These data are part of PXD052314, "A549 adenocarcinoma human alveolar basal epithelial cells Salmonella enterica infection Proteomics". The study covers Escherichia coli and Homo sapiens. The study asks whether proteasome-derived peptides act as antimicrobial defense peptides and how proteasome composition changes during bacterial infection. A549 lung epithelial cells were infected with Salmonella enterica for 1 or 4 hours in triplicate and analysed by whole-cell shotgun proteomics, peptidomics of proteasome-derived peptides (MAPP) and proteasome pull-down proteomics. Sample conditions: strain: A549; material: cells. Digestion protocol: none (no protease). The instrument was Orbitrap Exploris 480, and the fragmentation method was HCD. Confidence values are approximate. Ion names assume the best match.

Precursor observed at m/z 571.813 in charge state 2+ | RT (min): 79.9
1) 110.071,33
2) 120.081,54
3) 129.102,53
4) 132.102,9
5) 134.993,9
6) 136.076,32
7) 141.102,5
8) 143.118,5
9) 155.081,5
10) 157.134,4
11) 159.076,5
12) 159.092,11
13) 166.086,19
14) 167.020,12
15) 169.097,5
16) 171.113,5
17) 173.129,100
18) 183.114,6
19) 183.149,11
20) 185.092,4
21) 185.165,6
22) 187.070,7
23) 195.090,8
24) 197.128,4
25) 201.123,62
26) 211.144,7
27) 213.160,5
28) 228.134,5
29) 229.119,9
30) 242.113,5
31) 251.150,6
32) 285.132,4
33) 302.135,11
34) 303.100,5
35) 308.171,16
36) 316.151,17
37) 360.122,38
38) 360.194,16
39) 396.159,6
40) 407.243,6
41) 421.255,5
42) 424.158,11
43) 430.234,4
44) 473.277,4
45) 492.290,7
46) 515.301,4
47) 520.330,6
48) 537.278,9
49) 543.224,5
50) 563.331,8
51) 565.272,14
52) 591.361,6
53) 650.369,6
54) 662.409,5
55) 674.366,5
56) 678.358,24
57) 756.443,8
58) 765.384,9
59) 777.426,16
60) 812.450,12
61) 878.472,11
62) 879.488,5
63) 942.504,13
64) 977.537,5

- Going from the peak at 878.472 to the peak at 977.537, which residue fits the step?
  A residue mass of 99.068, that of valine (V), matches the observed gap of 99.065.

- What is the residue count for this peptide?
  It contains 11 residues.

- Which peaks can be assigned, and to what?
  a2 (173.13) | b2 (201.12) | immonium F (120.08) | immonium H (110.07) | y1 (166.09) | b3 (316.15) | internal LGH (308.17) | y9 (942.50) | b9 (878.47) | b8 (765.38) | internal LD (229.12) | internal GH (195.09) | y7 (756.44) | internal DA (187.07) | internal GHLV (407.24) | b2-H2O (183.11) | internal HL (251.15) | internal LV-CO (185.17) | internal LGHL (421.26) | internal DA-CO (159.08) | internal LG (171.11) | internal LG-CO (143.12) | b10 (977.54) | internal LV (213.16) | y4 (515.30)

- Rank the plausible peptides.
  SLDAALGHLVF
ID confidence: very high

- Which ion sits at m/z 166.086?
  What appears at m/z 166.086 is y1, namely the last residue (F), charge 1+.

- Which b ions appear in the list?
  b2, b3, b8, b9 and b10.

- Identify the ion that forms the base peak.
  The peak at m/z 173.129 is a2: the first 2 residues (SL), charge 1+, minus CO.